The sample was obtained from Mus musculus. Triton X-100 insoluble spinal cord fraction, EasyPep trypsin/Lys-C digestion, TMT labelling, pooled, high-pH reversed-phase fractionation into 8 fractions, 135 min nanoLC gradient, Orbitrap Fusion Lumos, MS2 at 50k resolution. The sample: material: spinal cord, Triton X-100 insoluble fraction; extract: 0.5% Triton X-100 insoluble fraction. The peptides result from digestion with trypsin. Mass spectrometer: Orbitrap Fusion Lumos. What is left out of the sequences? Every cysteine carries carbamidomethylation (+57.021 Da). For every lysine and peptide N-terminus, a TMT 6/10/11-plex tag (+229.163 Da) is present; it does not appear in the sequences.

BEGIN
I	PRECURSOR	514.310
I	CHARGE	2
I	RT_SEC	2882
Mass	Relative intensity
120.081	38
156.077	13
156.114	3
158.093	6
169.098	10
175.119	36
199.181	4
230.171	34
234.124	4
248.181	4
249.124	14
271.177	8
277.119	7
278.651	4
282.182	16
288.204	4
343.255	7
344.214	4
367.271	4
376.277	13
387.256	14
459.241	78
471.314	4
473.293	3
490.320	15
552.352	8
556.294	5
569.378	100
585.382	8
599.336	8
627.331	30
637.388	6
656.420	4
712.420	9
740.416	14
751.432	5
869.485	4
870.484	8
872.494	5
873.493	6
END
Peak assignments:
175.119  y1
288.204  y2
569.378  y5
344.214  b2
459.241  b3
556.294  b4
627.331  b5
740.416  b6
158.093  y1-NH3
271.177  y2-NH3
552.352  y5-NH3
599.336  a5
712.420  a6
169.098  internal PA
282.182  internal PAL
230.171  tag ion
Candidate sequences:
1. GGDPALIR	confident
PTMs: only the fixed ones
Molecular formula: C42[13C]4H79N12[15N]O13
Backbone bonds with an ion: 6 of 7
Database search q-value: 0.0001
Protein: Serine--tRNA ligase, cytoplasmic (Sars1, P26638)
Position in protein: 13-20
Species: Mus musculus
Measured neutral mass: 1026.605 Da
Residues the ladder does not order: G1-G2